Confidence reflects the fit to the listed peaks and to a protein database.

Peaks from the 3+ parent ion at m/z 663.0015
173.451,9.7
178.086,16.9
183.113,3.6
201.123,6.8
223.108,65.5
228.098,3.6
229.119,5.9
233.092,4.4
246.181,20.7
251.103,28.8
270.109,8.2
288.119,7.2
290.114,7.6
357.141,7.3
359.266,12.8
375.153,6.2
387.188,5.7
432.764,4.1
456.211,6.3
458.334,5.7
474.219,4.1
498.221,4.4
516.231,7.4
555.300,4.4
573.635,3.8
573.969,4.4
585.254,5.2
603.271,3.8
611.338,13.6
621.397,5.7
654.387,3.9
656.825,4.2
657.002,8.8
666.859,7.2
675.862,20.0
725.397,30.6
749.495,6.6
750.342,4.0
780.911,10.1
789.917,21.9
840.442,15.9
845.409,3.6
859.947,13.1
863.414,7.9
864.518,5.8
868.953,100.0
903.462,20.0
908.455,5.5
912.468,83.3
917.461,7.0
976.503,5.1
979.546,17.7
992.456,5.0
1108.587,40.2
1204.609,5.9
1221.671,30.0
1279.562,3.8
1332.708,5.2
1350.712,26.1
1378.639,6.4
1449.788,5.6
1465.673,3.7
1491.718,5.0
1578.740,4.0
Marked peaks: 201.123 -> int. EV-CO; 223.108 -> a2; 229.119 -> int. EV; 233.092 -> b2-H2O; 246.181 -> y2; 251.103 -> b2; 270.109 -> int. GTE-H2O; 288.119 -> int. GTE; 290.114 -> b3-H2O; 359.266 -> y3; 375.153 -> int. SGTE; 387.188 -> int. GTEV; 432.764 -> y7++; 458.334 -> y4; 611.338 -> y10++; 621.397 -> y5; 657.002 -> precursor-H2O+++; 666.859 -> y11-H2O++; 675.862 -> y11++; 725.397 -> y12++; 749.495 -> y6; 780.911 -> y13-H2O++; 789.917 -> y13++; 840.442 -> y14++; 859.947 -> y15-H2O++; 864.518 -> y7; 868.953 -> y15++; 903.462 -> y16-H2O++; 912.468 -> y16++; 979.546 -> y8; 1108.587 -> y9; 1221.671 -> y10; 1332.708 -> y11-H2O; 1350.712 -> y11; 1449.788 -> y12
Leading candidate: YSGTEVEIEDDKYVIVK (confidence 99%)
Elemental formula: C89H139N19O32 | Theoretical neutral mass: 1985.9834 Da | Precursor error: -0.3 ppm | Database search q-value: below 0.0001 | Protein match: Co-chaperonin GroES (groS, C0CXM9) | Precursor neutral mass: 1985.983 Da

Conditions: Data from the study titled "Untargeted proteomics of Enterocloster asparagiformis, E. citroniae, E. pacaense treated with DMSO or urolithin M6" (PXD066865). Sample conditions: material: cell lysate; treatment: vehicle (DMSO); time: 4 h. Protease for the digest: trypsin. Analysis was carried out on Orbitrap Fusion.